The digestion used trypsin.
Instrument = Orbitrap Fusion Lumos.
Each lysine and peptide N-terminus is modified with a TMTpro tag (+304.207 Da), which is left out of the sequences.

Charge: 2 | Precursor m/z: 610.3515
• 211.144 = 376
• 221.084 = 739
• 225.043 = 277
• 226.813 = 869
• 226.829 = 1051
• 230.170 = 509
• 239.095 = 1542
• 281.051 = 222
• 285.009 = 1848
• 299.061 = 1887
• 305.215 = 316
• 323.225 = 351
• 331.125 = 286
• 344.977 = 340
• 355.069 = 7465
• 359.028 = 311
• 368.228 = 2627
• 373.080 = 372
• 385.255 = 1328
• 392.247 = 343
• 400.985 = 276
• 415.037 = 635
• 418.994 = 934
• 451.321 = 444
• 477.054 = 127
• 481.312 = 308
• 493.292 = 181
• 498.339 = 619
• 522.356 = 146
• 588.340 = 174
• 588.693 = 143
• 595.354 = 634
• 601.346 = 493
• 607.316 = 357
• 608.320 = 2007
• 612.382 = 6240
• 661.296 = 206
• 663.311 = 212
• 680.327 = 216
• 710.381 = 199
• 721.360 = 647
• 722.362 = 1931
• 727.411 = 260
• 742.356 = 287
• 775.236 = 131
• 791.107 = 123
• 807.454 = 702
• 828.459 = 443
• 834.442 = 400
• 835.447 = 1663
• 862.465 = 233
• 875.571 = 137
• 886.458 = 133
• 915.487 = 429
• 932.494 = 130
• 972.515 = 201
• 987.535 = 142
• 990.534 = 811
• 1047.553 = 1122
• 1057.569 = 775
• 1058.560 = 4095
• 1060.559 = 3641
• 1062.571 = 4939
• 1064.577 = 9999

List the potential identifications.
1. STDNLPLR [99%]

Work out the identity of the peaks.
305.215 intact tag
331.125 internal TDN
368.228 y3-NH3
385.255 y3
392.247 b1
481.312 y4-NH3
493.292 b2
498.339 y4
595.354 y5-NH3
601.346 p-H2O(2+)
608.320 b3
612.382 y5
710.381 y6-NH3
722.362 b4
727.411 y6
807.454 a5
828.459 y7
835.447 b5
932.494 b6

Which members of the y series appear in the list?
y3, y4, y5, y6 and y7.

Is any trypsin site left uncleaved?
None.